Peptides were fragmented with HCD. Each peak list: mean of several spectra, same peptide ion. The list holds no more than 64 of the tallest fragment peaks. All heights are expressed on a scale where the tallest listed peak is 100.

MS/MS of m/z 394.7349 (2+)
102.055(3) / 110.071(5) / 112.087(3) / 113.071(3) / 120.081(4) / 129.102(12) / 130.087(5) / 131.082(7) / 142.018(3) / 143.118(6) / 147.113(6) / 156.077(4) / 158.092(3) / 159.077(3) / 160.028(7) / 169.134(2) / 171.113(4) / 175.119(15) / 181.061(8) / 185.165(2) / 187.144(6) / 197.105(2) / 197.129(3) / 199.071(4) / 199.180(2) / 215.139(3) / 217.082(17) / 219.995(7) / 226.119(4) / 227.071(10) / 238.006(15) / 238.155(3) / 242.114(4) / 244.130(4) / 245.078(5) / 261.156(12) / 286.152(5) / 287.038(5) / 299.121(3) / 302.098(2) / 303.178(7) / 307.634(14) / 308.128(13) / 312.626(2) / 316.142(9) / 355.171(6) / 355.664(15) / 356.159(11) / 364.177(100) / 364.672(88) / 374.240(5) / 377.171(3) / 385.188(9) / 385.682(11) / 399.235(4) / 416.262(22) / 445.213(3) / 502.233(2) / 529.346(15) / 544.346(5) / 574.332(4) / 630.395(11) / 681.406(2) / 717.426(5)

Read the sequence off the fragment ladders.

Taking the precursor at m/z 394.7349 with its charge of 2+, we get a neutral mass of 787.455 Da.

With water plus a proton (19.018) as the starting point, the y ladder from the C-terminus reads:
y1 175.119: +156.101 = R
y2 303.178: +128.059 = Q
y3 416.262: +113.084 = L/I
y4 529.346: +113.084 = L/I
y5 630.395: +101.049 = T
y6 717.426: +87.031 = S
Taking the last y ion from MH+ leaves 71.04 = A

The peptide in the match is ASTLLQR, at 787.455 Da by calculation. The steps do not tell L from I, so the letters chosen there are not shown by the ladders.

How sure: 0.99
Peak assignments:
  112.087 immonium R-NH3
  131.082 a2
  158.092 y1-NH3
  159.077 b2
  175.119 y1
  242.114 b3-H2O
  286.152 y2-NH3
  303.178 y2
  399.235 y3-NH3
  416.262 y3
  529.346 y4
  630.395 y5
  717.426 y6